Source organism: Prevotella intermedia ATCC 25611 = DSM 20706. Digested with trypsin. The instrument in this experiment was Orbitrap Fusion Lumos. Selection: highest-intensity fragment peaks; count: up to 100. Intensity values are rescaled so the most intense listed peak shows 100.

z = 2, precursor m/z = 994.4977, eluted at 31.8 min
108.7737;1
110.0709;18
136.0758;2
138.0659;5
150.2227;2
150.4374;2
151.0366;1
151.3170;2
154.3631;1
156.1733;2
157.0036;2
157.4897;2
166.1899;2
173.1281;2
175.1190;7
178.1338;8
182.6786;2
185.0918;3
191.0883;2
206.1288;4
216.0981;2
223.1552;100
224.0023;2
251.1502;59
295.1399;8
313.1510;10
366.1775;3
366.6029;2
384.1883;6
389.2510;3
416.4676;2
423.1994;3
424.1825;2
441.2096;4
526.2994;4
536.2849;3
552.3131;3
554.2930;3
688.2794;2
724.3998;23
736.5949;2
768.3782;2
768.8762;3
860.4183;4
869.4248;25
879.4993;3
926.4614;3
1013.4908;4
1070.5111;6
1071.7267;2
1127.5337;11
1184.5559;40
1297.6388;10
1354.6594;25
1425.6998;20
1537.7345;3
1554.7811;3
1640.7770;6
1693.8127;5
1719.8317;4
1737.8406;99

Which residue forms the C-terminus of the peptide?
It is arginine (R).

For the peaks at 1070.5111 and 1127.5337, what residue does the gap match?
The two peaks differ by 57.0226; this matches glycine (G), residue mass 57.0215.

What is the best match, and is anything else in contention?
HIPSQAGLGGGSSDATYTLR
Probability: 0.99

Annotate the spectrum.
110.0709 imm(H) | 136.0758 imm(Y) | 175.1190 y1 | 185.0918 int(PS) | 216.0981 int(SQ) | 223.1552 a2 | 251.1502 b2 | 295.1399 int(PSQ-H2O) | 313.1510 int(PSQ) | 384.1883 int(PSQA) | 389.2510 y3 | 441.2096 int(PSQAG) | 552.3131 y4 | 554.2930 int(PSQAGL) | 724.3998 y6 | 768.3782 y16-H2O(2+) | 768.8762 y16-H2O(2+)+i | 860.4183 y18-H2O(2+) | 869.4248 y18(2+) | 926.4614 y8 | 1013.4908 y9 | 1070.5111 y10 | 1127.5337 y11 | 1184.5559 y12 | 1297.6388 y13 | 1354.6594 y14 | 1425.6998 y15 | 1640.7770 y17 | 1719.8317 y18-H2O | 1737.8406 y18

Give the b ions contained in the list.
b2.

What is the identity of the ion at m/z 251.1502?
It is b2 at m/z 251.1502: the first 2 residues (HI), charge 1+.